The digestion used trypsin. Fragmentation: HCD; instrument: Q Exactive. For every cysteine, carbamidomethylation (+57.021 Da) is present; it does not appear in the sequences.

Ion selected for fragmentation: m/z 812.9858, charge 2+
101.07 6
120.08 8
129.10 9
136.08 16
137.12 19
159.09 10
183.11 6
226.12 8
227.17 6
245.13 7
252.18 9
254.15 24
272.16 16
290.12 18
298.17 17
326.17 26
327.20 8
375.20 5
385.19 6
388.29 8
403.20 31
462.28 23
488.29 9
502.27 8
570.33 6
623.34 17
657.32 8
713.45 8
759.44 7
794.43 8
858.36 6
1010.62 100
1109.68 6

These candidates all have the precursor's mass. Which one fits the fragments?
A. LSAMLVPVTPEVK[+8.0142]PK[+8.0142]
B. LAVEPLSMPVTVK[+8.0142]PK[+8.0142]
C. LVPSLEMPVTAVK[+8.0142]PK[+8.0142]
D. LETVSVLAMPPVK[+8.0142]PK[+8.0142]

A.

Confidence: near certain, 99%
Fragment assignments: 137.12 (y1-H2O), 183.11 (b2-H2O), 245.13 (internal-ML), 252.18 (y2), 254.15 (b3-H2O), 272.16 (b3), 290.12 (internal-SAM), 298.17 (internal-PVT), 326.17 (internal-PEV), 375.20 (a4), 385.19 (b4-H2O), 388.29 (y3), 403.20 (b4), 462.28 (internal-PEVK[+8.0142]), 623.34 (internal-PVTPEV), 713.45 (y6), 1010.62 (y9), 1109.68 (y10)